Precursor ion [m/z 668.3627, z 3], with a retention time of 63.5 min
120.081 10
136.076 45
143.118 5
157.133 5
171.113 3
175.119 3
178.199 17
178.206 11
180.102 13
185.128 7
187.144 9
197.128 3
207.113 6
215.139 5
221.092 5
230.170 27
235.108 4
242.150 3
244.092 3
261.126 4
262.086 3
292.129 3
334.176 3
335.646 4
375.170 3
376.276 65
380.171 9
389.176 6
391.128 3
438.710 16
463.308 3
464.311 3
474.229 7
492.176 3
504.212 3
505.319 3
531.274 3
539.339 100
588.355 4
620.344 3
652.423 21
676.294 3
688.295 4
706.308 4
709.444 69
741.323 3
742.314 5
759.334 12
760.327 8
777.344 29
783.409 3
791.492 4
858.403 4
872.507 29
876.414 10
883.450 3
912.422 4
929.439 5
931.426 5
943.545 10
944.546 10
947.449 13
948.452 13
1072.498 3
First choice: LM(+15.99)NETTAVALAYGIYK(+229.16)
Confidence: very high, 99%
Could also be: nothing close
PTMs: oxidation on M2 and a TMT 6/10/11-plex tag on K16
Chemical formula: C88[13C]4H148N19[15N]O27S
Monoisotopic mass: 2002.0648 Da
Error: +0.7 ppm
Intensity explained: 76%
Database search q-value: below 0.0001
Measured neutral mass: 2002.066 Da
Order taken from the database: L1-M2
Fragment matches: imm(Y) 136.076; internal AV-CO 143.118; internal AL-CO 157.133; internal AV 171.113; internal AL 185.128; b2-CH4SO 197.128; internal AY-CO 207.113; internal YG 221.092; intact tag 230.170; internal AY 235.108; internal AVA 242.150; internal NE 244.092; b2 261.126; internal M(+15.99)N 262.086; internal AYG 292.129; internal YGI 334.176; b3 375.170; y1 376.276; internal M(+15.99)NE 391.128; internal M(+15.99)NET 492.176; b4 504.212; y2 539.339; y3 652.423; b6-H2O 688.295; b6 706.308; y4 709.444; b7-H2O 759.334; b7 777.344; b8-H2O 858.403; y5 872.507; b8 876.414; b9-CH4SO 883.450; b9-H2O 929.439; y6 943.545; y6 isotope 944.546; b9 947.449; b9 isotope 948.452

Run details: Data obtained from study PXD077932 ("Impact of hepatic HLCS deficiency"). The sample analysed here came from Mus musculus. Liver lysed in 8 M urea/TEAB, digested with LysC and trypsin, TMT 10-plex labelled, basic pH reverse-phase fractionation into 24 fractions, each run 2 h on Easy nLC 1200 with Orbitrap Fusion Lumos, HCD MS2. Recorded for this sample: run type: fraction series; material: liver; genotype: Hlcs floxed; time: 24 h fasted; tmt mix: eGFP-injected control and iCre-injected Hlcs liver knockout; fraction: 3. Protease: trypsin. Acquisition details: instrument Orbitrap Fusion Lumos, fragmentation HCD.